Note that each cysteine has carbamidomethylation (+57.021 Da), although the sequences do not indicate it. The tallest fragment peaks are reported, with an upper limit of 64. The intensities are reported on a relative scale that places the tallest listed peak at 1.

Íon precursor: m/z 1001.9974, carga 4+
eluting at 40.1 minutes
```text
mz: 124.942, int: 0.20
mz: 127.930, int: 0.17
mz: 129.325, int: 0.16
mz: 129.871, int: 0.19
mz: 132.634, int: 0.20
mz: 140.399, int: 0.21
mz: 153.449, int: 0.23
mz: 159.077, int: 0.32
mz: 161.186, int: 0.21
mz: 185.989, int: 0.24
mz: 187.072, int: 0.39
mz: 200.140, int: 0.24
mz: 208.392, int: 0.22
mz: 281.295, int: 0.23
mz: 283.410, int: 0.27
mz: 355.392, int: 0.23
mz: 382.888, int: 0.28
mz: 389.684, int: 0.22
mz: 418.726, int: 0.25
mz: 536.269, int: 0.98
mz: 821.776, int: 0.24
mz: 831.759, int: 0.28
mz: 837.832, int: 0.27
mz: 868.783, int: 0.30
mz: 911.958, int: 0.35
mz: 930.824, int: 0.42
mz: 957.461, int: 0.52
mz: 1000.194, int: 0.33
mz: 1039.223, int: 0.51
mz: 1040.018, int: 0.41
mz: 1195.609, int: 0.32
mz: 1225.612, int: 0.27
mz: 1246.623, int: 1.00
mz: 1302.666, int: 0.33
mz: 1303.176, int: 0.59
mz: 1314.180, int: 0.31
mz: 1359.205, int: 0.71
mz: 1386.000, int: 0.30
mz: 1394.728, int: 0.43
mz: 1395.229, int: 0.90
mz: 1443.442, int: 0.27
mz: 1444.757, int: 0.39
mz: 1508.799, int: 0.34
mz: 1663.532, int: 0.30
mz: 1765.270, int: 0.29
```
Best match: DANDTGSTEVQVALLTAQINHLQGHFAEHKKDHHSR
Confidence: about even, 60%
Alternatives: another sequence or form - about even, 40%
Assigned peaks:
536.269 → y4
1195.609 → y20^2+
1302.666 → y22^2+
868.783 → y22^3+
1359.205 → y23^2+
1394.728 → y24^2+
187.072 → b2
159.077 → a2
1303.176 → y22^2+ iso1
1395.229 → y24^2+ iso1

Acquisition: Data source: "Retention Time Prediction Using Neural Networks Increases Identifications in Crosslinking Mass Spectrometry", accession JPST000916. organism=Escherichia coli. The study develops a neural network (xiRT) to predict chromatographic retention times of crosslinked peptides and uses them to rescore crosslink identifications. Data come from a DSS-crosslinked E. coli lysate separated by SEC, SCX, hSAX and reversed-phase chromatography, and from a crosslinked Fanconi anaemia monoubiquitin ligase complex separated by SCX and reversed phase. The sample: material: Fanconi anaemia monoubiquitin ligase complex; extract: SCX fractionation; fraction: SCX 25 to 28. Digested with trypsin. These spectra were measured on Q Exactive.